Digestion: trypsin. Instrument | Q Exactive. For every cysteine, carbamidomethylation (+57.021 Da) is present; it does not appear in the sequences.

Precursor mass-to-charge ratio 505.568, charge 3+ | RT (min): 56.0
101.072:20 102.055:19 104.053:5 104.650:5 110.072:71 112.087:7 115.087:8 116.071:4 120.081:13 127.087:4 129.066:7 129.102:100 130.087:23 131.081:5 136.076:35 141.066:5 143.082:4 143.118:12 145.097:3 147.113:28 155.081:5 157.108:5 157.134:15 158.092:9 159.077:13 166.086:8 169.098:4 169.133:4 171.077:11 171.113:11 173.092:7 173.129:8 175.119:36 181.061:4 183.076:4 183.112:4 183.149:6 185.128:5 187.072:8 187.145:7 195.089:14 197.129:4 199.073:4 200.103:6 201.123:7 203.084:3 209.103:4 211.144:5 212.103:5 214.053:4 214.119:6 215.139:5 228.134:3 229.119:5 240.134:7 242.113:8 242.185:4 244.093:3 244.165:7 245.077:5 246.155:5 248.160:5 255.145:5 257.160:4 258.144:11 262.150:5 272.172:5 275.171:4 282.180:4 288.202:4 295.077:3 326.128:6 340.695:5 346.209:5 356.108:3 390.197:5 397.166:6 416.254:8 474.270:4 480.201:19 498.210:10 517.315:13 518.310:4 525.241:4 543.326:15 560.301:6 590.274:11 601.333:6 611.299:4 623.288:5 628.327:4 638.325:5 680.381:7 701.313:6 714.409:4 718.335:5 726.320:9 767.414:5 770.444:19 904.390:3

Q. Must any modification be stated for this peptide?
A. Nope.

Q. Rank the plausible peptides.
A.
- HGMATLDAQDEAQK | very strong

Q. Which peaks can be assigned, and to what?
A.
101.072	imm. Q
102.055	imm. E
104.053	imm. M
110.072	imm. H
129.102	y_1-18
130.087	y_1-17
147.113	y_1
195.089	b_2
257.160	y_2-18
258.144	y_2-17
275.171	y_2
326.128	b_3
346.209	y_3
397.166	b_4
480.201	b_5-18
498.210	b_5
590.274	y_5
611.299	b_6
701.313	y_6-17
718.335	y_6
726.320	b_7
904.390	y_8

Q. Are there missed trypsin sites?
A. No site was missed.